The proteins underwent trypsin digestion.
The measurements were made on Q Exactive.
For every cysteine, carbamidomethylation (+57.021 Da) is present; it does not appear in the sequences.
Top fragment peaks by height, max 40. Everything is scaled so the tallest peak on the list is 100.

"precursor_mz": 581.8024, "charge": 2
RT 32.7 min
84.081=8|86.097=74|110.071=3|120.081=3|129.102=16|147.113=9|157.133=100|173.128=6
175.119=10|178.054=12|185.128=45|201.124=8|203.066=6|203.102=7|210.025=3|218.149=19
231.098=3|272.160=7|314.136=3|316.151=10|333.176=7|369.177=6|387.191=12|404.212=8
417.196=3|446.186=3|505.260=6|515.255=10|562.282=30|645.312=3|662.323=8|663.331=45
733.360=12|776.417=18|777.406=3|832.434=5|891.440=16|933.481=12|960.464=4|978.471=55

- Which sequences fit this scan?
  ALSDLTGTADAK 0.99

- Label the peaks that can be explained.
  imm. K-NH3 84.081; imm. L/I 86.097; y1-H2O 129.102; y1 147.113; a2 157.133; b2 185.128; y2-NH3 201.124; int(SD) 203.066; y2 218.149; b3 272.160; y3-NH3 316.151; y3 333.176; b4-H2O 369.177; b4 387.191; y4 404.212; int(SDLT) 417.196; y5 505.260; y6 562.282; y7 663.331; y8 776.417; y9 891.440; y10-H2O 960.464; y10 978.471